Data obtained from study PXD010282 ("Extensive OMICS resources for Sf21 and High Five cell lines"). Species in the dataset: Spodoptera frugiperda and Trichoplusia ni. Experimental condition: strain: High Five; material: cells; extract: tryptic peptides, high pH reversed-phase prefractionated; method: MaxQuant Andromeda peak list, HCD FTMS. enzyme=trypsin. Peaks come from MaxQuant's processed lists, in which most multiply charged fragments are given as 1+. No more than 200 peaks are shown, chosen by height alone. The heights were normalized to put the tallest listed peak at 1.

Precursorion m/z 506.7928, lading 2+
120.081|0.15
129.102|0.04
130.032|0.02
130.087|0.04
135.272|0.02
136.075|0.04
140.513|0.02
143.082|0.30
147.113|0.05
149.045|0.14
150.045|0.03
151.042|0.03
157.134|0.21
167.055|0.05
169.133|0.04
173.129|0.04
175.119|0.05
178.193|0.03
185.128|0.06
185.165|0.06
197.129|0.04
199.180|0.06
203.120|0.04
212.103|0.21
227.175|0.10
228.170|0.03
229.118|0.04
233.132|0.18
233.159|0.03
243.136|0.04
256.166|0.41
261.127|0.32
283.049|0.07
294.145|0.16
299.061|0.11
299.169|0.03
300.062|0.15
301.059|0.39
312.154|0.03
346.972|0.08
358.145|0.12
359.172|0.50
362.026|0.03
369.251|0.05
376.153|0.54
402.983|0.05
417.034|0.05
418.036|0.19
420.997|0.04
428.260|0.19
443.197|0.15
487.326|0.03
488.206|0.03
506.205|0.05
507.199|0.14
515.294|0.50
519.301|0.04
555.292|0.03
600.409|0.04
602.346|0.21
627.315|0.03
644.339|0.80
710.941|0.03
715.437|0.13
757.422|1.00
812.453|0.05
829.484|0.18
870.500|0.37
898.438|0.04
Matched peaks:
m/z 175.119: y1+
m/z 428.260: y4+
m/z 515.294: y5+
m/z 644.339: y6+
m/z 757.422: y7+
m/z 870.500: y8+
m/z 143.082: b1+
m/z 256.166: b2+
m/z 369.251: b3+
m/z 627.315: y6-NH3+
m/z 228.170: a2+
Shortlist: {"[+43.0058]-VILESGPVR": 0.85}
Chemical formula: C44H77N13O14 | Precursor mass error: -0.2 ppm | Intensity explained: 39% | Backbone bonds with an ion: 6 of 8 | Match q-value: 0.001 | Neutral mass: 1011.571 Da | Residues whose order the peaks leave open: G6-V8